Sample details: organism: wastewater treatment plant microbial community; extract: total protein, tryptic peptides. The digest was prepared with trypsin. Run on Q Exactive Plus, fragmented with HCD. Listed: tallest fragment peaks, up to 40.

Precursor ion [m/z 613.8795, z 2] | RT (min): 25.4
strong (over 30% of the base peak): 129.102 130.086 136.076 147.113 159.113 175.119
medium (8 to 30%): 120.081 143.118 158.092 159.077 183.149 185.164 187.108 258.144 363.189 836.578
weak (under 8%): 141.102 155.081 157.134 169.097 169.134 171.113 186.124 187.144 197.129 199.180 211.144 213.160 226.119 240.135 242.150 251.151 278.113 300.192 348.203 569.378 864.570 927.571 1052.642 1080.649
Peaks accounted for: 147.113 (y1) | 363.189 (y3) | 927.571 (y8) | 187.108 (b2) | 300.192 (b3) | 569.378 (b5) | 864.570 (b8) | 1080.649 (b10) | 129.102 (y1-H2O) | 130.086 (y1-NH3) | 258.144 (y2-H2O) | 169.097 (b2-H2O) | 159.113 (a2) | 836.578 (a8) | 1052.642 (a10)
Sequence: SVIIRPVVSEK, 0.99
Modifications: none
Chemical formula: C55H99N15O16
Precursor mass error: +4.1 ppm
Intensity explained: 57%
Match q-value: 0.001
Protein match: Large ribosomal subunit protein uL23 (rplW, R4Z1M2)
Location: 6-16
Residues the ladder does not order: S1-V2, I4-R5, P6-V8, S9-E10